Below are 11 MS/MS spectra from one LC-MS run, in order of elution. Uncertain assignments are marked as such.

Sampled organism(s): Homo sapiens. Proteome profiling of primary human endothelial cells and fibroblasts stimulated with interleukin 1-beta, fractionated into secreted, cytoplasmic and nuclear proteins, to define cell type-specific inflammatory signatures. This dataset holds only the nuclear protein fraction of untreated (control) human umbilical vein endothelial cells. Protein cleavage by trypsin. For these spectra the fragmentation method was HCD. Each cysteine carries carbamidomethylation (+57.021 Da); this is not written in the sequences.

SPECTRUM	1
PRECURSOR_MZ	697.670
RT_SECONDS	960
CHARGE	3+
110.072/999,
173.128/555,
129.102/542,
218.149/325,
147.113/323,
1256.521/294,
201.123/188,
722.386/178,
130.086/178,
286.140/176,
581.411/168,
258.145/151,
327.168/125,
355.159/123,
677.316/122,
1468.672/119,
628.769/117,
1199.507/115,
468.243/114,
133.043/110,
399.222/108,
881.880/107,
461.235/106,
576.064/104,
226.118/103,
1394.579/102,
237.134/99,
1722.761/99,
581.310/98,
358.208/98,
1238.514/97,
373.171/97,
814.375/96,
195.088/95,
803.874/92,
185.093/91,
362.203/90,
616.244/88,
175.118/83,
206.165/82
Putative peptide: LSN(+0.98)GLLVHGPQCHSENEAK (very high, 99%)
PTMs: deamidation on N3
Monoisotopic mass: 2089.9851 Da
Bond coverage: 8 of 18
Organism: Homo sapiens
Explained peaks: {"y1": 147.113, "y2": 218.149, "y4": 461.235, "y7": 814.375, "y10": 1199.507, "y11": 1256.521, "y11++": 628.769, "b2": 201.123, "b4": 373.171, "y1-H2O": 129.102, "y1-NH3": 130.086, "y11-H2O": 1238.514, "b4-H2O": 355.159, "b5-H2O": 468.243, "a2": 173.128, "HG internal": 195.088, "PQ internal": 226.118, "VH internal": 237.134, "N(+0.98)GL internal": 286.140, "N(+0.98)GLL internal": 399.222, "H immonium": 110.072, "C(cam) immonium": 133.043}

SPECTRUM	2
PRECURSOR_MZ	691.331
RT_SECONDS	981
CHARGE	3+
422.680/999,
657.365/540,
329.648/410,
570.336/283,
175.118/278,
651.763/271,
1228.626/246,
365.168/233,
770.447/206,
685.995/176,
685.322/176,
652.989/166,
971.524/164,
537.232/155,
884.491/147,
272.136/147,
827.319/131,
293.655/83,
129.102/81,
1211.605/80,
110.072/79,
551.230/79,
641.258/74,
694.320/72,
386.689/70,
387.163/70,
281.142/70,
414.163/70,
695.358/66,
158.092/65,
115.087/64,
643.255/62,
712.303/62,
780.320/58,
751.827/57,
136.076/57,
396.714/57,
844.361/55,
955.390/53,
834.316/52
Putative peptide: DRDRDADQESNISGPLAGR (very high, 99%)
PTMs: none
Monoisotopic mass: 2070.9679 Da
Bond coverage: 12 of 18
Organism: Homo sapiens
Explained peaks: {"y1": 175.118, "y6": 570.336, "y7": 657.365, "y8": 770.447, "y9": 884.491, "y10": 971.524, "y12": 1228.626, "y18+++": 652.989, "b2": 272.136, "b3": 387.163, "b5++": 329.648, "b6++": 365.168, "b7": 844.361, "b7++": 422.680, "b9++": 551.230, "b11++": 651.763, "b13++": 751.827, "y1-NH3": 158.092, "y12-NH3": 1211.605, "b5-NH3": 641.258, "b6-NH3": 712.303, "b7-NH3": 827.319, "b7-NH3++": 414.163, "b8-NH3": 955.390, "b11-NH3++": 643.255, "parent-H2O+++": 685.322}

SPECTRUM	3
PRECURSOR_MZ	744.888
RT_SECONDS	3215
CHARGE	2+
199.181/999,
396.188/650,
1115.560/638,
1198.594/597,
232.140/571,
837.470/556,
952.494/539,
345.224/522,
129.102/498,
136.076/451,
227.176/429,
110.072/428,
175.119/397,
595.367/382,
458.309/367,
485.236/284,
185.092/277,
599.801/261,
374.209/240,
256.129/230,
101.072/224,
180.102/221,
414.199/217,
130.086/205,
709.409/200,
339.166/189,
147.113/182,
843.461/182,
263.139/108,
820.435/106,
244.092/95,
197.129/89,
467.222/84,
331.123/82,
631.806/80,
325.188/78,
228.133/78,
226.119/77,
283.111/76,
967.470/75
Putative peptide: IIM(+15.99)YDQNHLLGR (very high, 99%)
PTMs: oxidation on M3
Monoisotopic mass: 1487.7555 Da
Bond coverage: 10 of 11
Organism: Homo sapiens
Explained peaks: {"y1": 175.119, "y2": 232.140, "y3": 345.224, "y4": 458.309, "y5": 595.367, "y6": 709.409, "y7": 837.470, "y8": 952.494, "y9": 1115.560, "y10++": 631.806, "b2": 227.176, "b3": 374.209, "y7-NH3": 820.435, "y10-CH4SO": 1198.594, "y10-CH4SO++": 599.801, "a2": 199.181, "DQ internal": 244.092, "Q immonium": 101.072, "H immonium": 110.072, "Y immonium": 136.076}

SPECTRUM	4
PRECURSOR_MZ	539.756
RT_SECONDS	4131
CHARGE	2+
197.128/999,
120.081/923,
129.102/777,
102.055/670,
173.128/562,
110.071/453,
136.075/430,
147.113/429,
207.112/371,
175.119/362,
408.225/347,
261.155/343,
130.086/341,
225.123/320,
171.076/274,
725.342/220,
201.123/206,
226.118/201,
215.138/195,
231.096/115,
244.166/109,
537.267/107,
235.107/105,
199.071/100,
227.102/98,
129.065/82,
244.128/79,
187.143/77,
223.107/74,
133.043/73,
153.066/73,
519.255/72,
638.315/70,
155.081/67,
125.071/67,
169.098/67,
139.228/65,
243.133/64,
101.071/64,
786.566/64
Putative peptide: (-17.03)-QLESTEFNK (very high, 99%)
PTMs: cyclisation to pyroglutamate on the N-terminus
Monoisotopic mass: 1077.4979 Da
Bond coverage: 7 of 8
Organism: Homo sapiens
Explained peaks: {"y1": 147.113, "y2": 261.155, "y3": 408.225, "y4": 537.267, "y5": 638.315, "y6": 725.342, "b2": 225.123, "y1-H2O": 129.102, "y1-NH3": 130.086, "y2-NH3": 244.128, "y4-H2O": 519.255, "b2-H2O": 207.112, "a2": 197.128, "LE-CO internal": 215.138, "TE internal": 231.096, "LE internal": 243.133, "Q immonium": 101.071, "E immonium": 102.055, "F immonium": 120.081}

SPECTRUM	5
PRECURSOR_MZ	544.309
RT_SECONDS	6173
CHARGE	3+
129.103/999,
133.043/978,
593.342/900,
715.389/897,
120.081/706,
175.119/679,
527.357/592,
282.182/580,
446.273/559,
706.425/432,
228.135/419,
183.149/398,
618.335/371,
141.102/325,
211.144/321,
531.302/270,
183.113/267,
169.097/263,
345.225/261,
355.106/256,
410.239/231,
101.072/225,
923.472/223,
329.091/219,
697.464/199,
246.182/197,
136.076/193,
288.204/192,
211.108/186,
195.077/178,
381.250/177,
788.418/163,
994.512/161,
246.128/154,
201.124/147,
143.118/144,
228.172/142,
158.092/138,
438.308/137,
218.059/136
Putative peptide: KVPLAQAGCLFTGIR (very high, 99%)
PTMs: only the fixed ones
Monoisotopic mass: 1629.9025 Da
Bond coverage: 10 of 14
Organism: Homo sapiens
Explained peaks: {"y1": 175.119, "y2": 288.204, "y3": 345.225, "y4": 446.273, "y5": 593.342, "y6": 706.425, "y8": 923.472, "y9": 994.512, "b2": 228.172, "b4": 438.308, "y1-NH3": 158.092, "b2-NH3": 211.144, "PLA internal": 282.182, "VPLA internal": 381.250, "PLAQ internal": 410.239, "Q immonium": 101.072, "F immonium": 120.081, "C(cam) immonium": 133.043}

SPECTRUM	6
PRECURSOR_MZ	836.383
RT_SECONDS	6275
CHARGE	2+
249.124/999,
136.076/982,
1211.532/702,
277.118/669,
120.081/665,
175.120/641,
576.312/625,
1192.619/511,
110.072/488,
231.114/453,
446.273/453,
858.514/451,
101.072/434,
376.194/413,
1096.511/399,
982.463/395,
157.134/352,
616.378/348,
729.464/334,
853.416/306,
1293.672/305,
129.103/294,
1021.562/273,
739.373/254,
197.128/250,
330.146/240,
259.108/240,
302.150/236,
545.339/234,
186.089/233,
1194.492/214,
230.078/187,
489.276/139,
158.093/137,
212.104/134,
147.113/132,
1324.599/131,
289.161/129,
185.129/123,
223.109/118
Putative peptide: EFALN(+0.98)NENYSLSNR (high, 95%)
PTMs: deamidation on N5
Monoisotopic mass: 1670.7536 Da
Bond coverage: 12 of 13
Organism: Homo sapiens
Explained peaks: {"y1": 175.120, "y2": 289.161, "y3": 376.194, "y4": 489.276, "y5": 576.312, "y6": 739.373, "y7": 853.416, "y8": 982.463, "y9": 1096.511, "y10": 1211.532, "y11": 1324.599, "b2": 277.118, "y1-NH3": 158.093, "y10-NH3": 1194.492, "b2-H2O": 259.108, "b3-H2O": 330.146, "a2": 249.124, "AL-CO internal": 157.134, "AL internal": 185.129, "N(+0.98)N internal": 230.078, "F immonium": 120.081, "Y immonium": 136.076}

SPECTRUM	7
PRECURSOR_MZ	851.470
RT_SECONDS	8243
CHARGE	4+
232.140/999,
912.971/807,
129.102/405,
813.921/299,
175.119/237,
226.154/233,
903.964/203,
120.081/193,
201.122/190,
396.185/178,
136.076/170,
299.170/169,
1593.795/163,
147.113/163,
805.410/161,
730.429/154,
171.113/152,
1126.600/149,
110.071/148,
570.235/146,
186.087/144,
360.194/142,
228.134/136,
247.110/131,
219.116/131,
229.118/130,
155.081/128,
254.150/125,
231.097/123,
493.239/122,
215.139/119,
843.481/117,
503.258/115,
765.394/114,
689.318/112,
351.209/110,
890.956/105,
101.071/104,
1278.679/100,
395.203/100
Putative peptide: QGINPLPKPPPGVGLLPTPPRPPGPQAPTSPN(+0.98)GR (low, 60%); or none of these (low, 40%)
Explained peaks: {"y1": 175.119, "y2": 232.140, "y15++": 765.394, "y16++": 813.921, "y18++": 912.971, "b2": 186.087, "b3": 299.170, "y16-NH3++": 805.410, "y18-H2O++": 903.964, "b4-H2O": 395.203, "b4-NH3": 396.185, "b5-NH3": 493.239, "a1": 101.071, "PG internal": 155.081, "GI internal": 171.113, "PK internal": 226.154, "IN internal": 228.134, "PGV internal": 254.150}

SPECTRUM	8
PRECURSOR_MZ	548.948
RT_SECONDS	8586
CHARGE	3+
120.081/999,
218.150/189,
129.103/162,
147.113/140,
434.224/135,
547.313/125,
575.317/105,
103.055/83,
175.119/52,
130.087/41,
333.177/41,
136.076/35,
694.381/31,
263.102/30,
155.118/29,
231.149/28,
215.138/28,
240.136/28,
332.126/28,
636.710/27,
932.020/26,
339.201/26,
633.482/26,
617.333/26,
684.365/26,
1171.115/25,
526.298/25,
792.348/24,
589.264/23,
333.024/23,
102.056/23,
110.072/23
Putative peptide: KEVAFFN(+0.98)NFLTDAK (low, 50%); or KEVAFFNN(+0.98)FLTDAK (low, 45%)
Organism: Homo sapiens
Explained peaks for the first candidate: {"y1": 147.113, "y2": 218.150, "y3": 333.177, "y4": 434.224, "y5": 547.313, "y6": 694.381, "b5": 575.317, "y1-H2O": 129.103, "y1-NH3": 130.087, "b2-H2O": 240.136, "b3-H2O": 339.201, "LT internal": 215.138, "FN(+0.98) internal": 263.102, "E immonium": 102.056, "F immonium": 120.081}

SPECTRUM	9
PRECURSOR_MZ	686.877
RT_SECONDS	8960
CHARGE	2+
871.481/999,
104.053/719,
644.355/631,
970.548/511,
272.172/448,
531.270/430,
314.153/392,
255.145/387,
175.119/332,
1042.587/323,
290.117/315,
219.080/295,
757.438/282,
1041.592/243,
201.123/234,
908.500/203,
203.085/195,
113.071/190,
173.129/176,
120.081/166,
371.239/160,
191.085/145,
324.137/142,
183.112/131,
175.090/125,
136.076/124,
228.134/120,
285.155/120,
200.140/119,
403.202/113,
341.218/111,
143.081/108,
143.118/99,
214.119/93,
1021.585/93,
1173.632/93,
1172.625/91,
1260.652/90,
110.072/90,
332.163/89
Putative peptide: LSMAVNLLCVPR (very high, 99%)
PTMs: only the fixed ones
Monoisotopic mass: 1371.7367 Da
Bond coverage: 10 of 11
Organism: Homo sapiens
Explained peaks: {"y1": 175.119, "y2": 272.172, "y3": 371.239, "y4": 531.270, "y5": 644.355, "y6": 757.438, "y7": 871.481, "y8": 970.548, "y9": 1041.592, "y10": 1172.625, "b2": 201.123, "b3": 332.163, "b4": 403.202, "y2-NH3": 255.145, "b2-H2O": 183.112, "b3-H2O": 314.153, "a2": 173.129, "MA-CO internal": 175.090, "SM-CO internal": 191.085, "NL-CO internal": 200.140, "MA internal": 203.085, "VN internal": 214.119, "SM internal": 219.080, "NL internal": 228.134, "AVN internal": 285.155, "SMA internal": 290.117, "NLL internal": 341.218, "M immonium": 104.053, "y10 iso1": 1173.632}

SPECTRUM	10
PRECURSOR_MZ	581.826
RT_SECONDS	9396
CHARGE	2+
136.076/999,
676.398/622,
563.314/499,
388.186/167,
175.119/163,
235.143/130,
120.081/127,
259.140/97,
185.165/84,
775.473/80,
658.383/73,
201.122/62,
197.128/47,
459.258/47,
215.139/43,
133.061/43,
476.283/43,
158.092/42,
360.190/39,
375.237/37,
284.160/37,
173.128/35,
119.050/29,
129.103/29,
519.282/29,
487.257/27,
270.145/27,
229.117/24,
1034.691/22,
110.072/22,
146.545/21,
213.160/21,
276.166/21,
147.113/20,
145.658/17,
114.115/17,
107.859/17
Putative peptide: (-17.03)-QIYVISTVTR (very high, 99%)
PTMs: cyclisation to pyroglutamate on the N-terminus
Monoisotopic mass: 1161.6394 Da
Bond coverage: 7 of 9
Organism: Homo sapiens
Explained peaks: {"y1": 175.119, "y2": 276.166, "y3": 375.237, "y4": 476.283, "y5": 563.314, "y6": 676.398, "y7": 775.473, "b3": 388.186, "b4": 487.257, "y1-NH3": 158.092, "y2-NH3": 259.140, "y4-NH3": 459.258, "y6-H2O": 658.383, "a2": 197.128, "a3": 360.190, "IS-CO internal": 173.128, "VI-CO internal": 185.165, "IS internal": 201.122, "VI internal": 213.160, "Y immonium": 136.076}

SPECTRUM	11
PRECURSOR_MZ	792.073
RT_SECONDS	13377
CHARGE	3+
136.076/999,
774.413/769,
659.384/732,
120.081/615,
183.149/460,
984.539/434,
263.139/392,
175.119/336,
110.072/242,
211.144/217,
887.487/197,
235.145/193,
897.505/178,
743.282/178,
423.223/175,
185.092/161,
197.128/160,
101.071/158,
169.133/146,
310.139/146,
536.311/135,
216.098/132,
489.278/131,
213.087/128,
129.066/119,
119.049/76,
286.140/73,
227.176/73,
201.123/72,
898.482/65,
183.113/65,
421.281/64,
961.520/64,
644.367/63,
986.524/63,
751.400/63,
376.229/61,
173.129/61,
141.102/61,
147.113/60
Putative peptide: DPPLLSQFSGGQYPLN(+0.98)GILGGSR (very high, 99%)
PTMs: deamidation on N16
Monoisotopic mass: 2373.1965 Da
Bond coverage: 11 of 22
Organism: Homo sapiens
Explained peaks: {"y1": 175.119, "y5": 489.278, "y7": 659.384, "y8": 774.413, "y9": 887.487, "y10": 984.539, "b2": 213.087, "b3": 310.139, "b4": 423.223, "b5": 536.311, "b7": 751.400, "a2": 185.092, "LS-CO internal": 173.129, "LS-H2O internal": 183.113, "PL-CO internal": 183.149, "LS internal": 201.123, "PL internal": 211.144, "SQ internal": 216.098, "LL internal": 227.176, "LN(+0.98)G internal": 286.140, "PPLL internal": 421.281, "Q immonium": 101.071, "F immonium": 120.081, "Y immonium": 136.076}